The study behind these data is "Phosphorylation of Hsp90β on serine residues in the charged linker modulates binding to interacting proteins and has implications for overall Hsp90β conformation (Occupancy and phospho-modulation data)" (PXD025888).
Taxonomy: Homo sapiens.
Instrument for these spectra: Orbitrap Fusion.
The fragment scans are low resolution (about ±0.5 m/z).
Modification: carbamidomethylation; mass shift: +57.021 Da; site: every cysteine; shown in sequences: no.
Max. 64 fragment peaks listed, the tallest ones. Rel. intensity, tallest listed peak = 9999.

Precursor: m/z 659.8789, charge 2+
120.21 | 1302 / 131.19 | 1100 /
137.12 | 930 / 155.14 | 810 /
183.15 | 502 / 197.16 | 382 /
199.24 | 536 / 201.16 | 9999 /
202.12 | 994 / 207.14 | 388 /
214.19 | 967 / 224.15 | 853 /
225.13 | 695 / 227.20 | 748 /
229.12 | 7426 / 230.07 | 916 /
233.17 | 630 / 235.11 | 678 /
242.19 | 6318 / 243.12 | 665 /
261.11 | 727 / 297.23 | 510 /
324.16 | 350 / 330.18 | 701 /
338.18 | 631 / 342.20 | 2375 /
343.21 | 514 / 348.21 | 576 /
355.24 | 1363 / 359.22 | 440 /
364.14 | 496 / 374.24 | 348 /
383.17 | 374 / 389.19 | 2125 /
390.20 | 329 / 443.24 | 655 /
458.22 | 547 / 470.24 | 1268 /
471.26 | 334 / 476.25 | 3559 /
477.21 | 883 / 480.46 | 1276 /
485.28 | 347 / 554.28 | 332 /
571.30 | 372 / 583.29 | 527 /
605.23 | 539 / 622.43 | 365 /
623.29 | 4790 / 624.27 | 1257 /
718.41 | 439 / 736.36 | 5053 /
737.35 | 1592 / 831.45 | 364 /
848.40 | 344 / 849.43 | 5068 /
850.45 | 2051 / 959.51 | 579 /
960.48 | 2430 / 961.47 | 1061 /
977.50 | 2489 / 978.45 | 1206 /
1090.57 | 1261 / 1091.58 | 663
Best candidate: DLLQIIFSFSK(+8.01)
Match confidence: 0.99
Formula: C57[13C]6H99N11[15N]2O17 | Intensity explained: 80% | Cleavages seen: 9 of 10 | Protein match: Leucine-rich PPR motif-containing protein, mitochondrial (LRPPRC, P42704) | Taxon: Homo sapiens | Residues the ladder does not order: D1-L2
Peak identities:
120.21 | 1302 [imm. F] / 131.19 | 1100 [unknown] /
137.12 | 930 [y(1)-H2O] / 155.14 | 810 [y(1)] /
183.15 | 502 [unknown] / 197.16 | 382 [unknown] /
199.24 | 536 [unknown] / 201.16 | 9999 [a(2)] /
202.12 | 994 [unknown] / 207.14 | 388 [unknown] /
214.19 | 967 [unknown] / 224.15 | 853 [y(2)-H2O] /
225.13 | 695 [unknown] / 227.20 | 748 [unknown] /
229.12 | 7426 [b(2)] / 230.07 | 916 [unknown] /
233.17 | 630 [unknown] / 235.11 | 678 [unknown] /
242.19 | 6318 [y(2)] / 243.12 | 665 [unknown] /
261.11 | 727 [unknown] / 297.23 | 510 [unknown] /
324.16 | 350 [b(3)-H2O] / 330.18 | 701 [unknown] /
338.18 | 631 [unknown] / 342.20 | 2375 [b(3)] /
343.21 | 514 [unknown] / 348.21 | 576 [unknown] /
355.24 | 1363 [unknown] / 359.22 | 440 [unknown] /
364.14 | 496 [unknown] / 374.24 | 348 [unknown] /
383.17 | 374 [unknown] / 389.19 | 2125 [y(3)] /
390.20 | 329 [y(3) 13C] / 443.24 | 655 [unknown] /
458.22 | 547 [y(4)-H2O] / 470.24 | 1268 [b(4)] /
471.26 | 334 [b(4) 13C] / 476.25 | 3559 [y(4)] /
477.21 | 883 [y(4) 13C] / 480.46 | 1276 [y(8)-H2O^2+] /
485.28 | 347 [unknown] / 554.28 | 332 [unknown] /
571.30 | 372 [unknown] / 583.29 | 527 [b(5)] /
605.23 | 539 [y(5)-H2O] / 622.43 | 365 [unknown] /
623.29 | 4790 [y(5)] / 624.27 | 1257 [y(5) 13C] /
718.41 | 439 [y(6)-H2O] / 736.36 | 5053 [y(6)] /
737.35 | 1592 [y(6) 13C] / 831.45 | 364 [y(7)-H2O] /
848.40 | 344 [unknown] / 849.43 | 5068 [y(7)] /
850.45 | 2051 [y(7) 13C] / 959.51 | 579 [y(8)-H2O] /
960.48 | 2430 [y(8)-NH3] / 961.47 | 1061 [y(8)-NH3 13C] /
977.50 | 2489 [y(8)] / 978.45 | 1206 [y(8) 13C] /
1090.57 | 1261 [y(9)] / 1091.58 | 663 [y(9) 13C]